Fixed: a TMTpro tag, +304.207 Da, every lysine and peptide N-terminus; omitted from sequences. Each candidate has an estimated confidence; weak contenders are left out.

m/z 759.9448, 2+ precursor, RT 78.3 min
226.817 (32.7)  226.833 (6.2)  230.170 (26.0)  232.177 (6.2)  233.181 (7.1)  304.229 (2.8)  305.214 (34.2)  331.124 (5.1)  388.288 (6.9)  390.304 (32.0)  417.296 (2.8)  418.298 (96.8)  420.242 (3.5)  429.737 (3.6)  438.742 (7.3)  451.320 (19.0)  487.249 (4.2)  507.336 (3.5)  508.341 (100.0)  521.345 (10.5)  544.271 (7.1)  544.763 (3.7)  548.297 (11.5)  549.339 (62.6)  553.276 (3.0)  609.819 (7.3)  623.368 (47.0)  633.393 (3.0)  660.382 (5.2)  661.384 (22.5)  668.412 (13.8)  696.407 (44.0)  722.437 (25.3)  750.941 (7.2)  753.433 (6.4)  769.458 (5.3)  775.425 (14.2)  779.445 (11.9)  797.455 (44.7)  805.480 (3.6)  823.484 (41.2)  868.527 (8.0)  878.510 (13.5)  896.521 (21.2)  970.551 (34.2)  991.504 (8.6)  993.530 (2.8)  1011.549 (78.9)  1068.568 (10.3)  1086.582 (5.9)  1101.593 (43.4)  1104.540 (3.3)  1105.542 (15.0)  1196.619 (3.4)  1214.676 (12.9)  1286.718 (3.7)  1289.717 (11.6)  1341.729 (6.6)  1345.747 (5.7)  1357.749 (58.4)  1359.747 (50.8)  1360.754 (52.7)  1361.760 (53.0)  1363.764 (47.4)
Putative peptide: LMFTVDGK
Conf.: almost certain, 99%
PTMs: only the fixed ones; Theoretical neutral mass: 1517.8773 Da; Mass error: -1.5 ppm; Share of listed intensity explained: 60%; Bond coverage: 7 of 7; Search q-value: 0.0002; From protein: Flagellar hook protein FlgE (flgE, Q6MHY9); Residues: 242-249; Precursor neutral mass: 1517.875 Da
Ions assigned:
226.817 (32.7)[unassigned]  226.833 (6.2)[unassigned]  230.170 (26.0)[unassigned]  232.177 (6.2)[unassigned]  233.181 (7.1)[unassigned]  304.229 (2.8)[unassigned]  305.214 (34.2)[intact tag]  331.124 (5.1)[unassigned]  388.288 (6.9)[unassigned]  390.304 (32.0)[a1]  417.296 (2.8)[unassigned]  418.298 (96.8)[b1]  420.242 (3.5)[unassigned]  429.737 (3.6)[unassigned]  438.742 (7.3)[unassigned]  451.320 (19.0)[y1]  487.249 (4.2)[unassigned]  507.336 (3.5)[unassigned]  508.341 (100.0)[y2]  521.345 (10.5)[a2]  544.271 (7.1)[unassigned]  544.763 (3.7)[unassigned]  548.297 (11.5)[unassigned]  549.339 (62.6)[b2]  553.276 (3.0)[unassigned]  609.819 (7.3)[unassigned]  623.368 (47.0)[y3]  633.393 (3.0)[unassigned]  660.382 (5.2)[unassigned]  661.384 (22.5)[unassigned]  668.412 (13.8)[a3]  696.407 (44.0)[b3]  722.437 (25.3)[y4]  750.941 (7.2)[precursor-H2O++]  753.433 (6.4)[unassigned]  769.458 (5.3)[a4]  775.425 (14.2)[unassigned]  779.445 (11.9)[b4-H2O]  797.455 (44.7)[b4]  805.480 (3.6)[y5-H2O]  823.484 (41.2)[y5]  868.527 (8.0)[a5]  878.510 (13.5)[b5-H2O]  896.521 (21.2)[b5]  970.551 (34.2)[y6]  991.504 (8.6)[unassigned]  993.530 (2.8)[b6-H2O]  1011.549 (78.9)[b6]  1068.568 (10.3)[b7]  1086.582 (5.9)[unassigned]  1101.593 (43.4)[y7]  1104.540 (3.3)[unassigned]  1105.542 (15.0)[unassigned]  1196.619 (3.4)[unassigned]  1214.676 (12.9)[unassigned]  1286.718 (3.7)[unassigned]  1289.717 (11.6)[unassigned]  1341.729 (6.6)[unassigned]  1345.747 (5.7)[unassigned]  1357.749 (58.4)[unassigned]  1359.747 (50.8)[unassigned]  1360.754 (52.7)[unassigned]  1361.760 (53.0)[unassigned]  1363.764 (47.4)[unassigned]

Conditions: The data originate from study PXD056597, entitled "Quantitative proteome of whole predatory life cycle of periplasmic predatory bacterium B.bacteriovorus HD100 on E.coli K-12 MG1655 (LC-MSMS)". Sample organism: Bdellovibrio bacteriovorus HD100. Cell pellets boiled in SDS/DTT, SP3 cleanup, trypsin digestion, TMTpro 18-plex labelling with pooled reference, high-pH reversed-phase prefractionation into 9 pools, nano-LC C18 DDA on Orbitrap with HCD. Sample details: strain: HD100 and K-12 MG1655; material: cell pellet; genotype: wild type; medium: Ca/HEPES buffer. Digestion of the proteins employed trypsin. MS used: Orbitrap Fusion Lumos.